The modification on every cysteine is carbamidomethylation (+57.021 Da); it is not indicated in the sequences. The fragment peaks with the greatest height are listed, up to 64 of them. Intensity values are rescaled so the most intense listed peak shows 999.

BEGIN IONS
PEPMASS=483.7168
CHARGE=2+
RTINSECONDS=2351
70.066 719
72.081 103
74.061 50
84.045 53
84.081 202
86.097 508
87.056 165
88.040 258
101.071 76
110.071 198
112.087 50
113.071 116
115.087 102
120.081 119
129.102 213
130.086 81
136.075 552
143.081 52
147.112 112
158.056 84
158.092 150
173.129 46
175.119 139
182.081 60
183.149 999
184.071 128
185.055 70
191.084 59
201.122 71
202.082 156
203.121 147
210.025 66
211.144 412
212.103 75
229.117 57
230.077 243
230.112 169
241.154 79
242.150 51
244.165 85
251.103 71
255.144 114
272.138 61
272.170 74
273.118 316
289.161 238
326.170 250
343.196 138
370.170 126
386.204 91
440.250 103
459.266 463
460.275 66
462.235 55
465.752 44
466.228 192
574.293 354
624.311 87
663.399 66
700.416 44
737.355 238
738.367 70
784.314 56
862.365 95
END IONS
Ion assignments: 175.119: y1, 289.161: y3, 459.266: y5, 574.293: y6, 737.355: y7, 230.077: b2, 158.092: y1-NH3, 272.138: y3-NH3, 87.056: a1, 202.082: a2, 86.097: imm L/I, 88.040: imm D, 112.087: imm R-NH3, 136.075: imm Y
First choice: NDYDGIGGR (very strong)
Chemical formula: C39H59N13O16 | Mass error: -1.3 ppm | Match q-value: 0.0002 | From protein: ATP-dependent RNA helicase DDX3Y (Ddx3y, Q62095) | Residues: 102-110 | Taxon: Mus musculus | Observed mass: 965.419 Da | Stretches of unproven order: N1-D2, G5-I6

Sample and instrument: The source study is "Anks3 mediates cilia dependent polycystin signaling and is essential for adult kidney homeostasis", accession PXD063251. Organism(s): Mus musculus. The sample: strain: Pkd1 flox/flox; Pax8rtTA; TetOCre; material: primary kidney cell culture; extract: anti-Anks3 immunoprecipitate, 75 kDa gel band. The sample was digested using trypsin. The data come from Q Exactive Plus.